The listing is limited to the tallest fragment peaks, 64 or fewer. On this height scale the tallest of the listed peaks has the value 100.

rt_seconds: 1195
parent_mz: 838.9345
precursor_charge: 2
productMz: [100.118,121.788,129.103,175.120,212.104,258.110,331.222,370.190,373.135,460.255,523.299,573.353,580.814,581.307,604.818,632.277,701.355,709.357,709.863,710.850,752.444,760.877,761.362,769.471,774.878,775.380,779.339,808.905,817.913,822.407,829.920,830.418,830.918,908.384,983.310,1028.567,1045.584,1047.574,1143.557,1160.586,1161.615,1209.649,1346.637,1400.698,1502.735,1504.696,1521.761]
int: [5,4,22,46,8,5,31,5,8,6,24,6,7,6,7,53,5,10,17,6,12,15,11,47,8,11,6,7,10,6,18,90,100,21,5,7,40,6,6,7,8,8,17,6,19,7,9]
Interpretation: KMQEDFEPVLERR, probability 99%
Mods: none | Calculated mass: 1675.8352 Da | Mass error: +11.5 ppm | Cleavages seen: 10 of 12
Peak identities:
y1	175.120
internal QE	258.110
y2	331.222
b3-H2O	370.190
internal QED	373.135
y3	460.255
y8++	523.299
y4	573.353
y9++	580.814
b5	632.277
y11++	709.357
y11++ isotope	709.863
y6-NH3	752.444
y6	769.471
y12++	774.878
y12++ isotope	775.380
b6	779.339
precursor-H2O++	829.920
precursor-NH3++	830.418
precursor-NH3++ isotope	830.918
b7	908.384
y8-NH3	1028.567
y8	1045.584
y9-NH3	1143.557
y9	1160.586
b11	1346.637
y11-NH3	1400.698
b12	1502.735

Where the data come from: The sample comes from Desulfofundulus sp. TPOSR. Sample details: strain: TPOSR (DSM 110707); genome: GCF_011393055.1; material: cells; treatment: methanol (20 mM) as electron donor; time: mid-exponential phase. Protein digestion was performed with trypsin. Instrument: Orbitrap Exploris 480; fragmentation: HCD.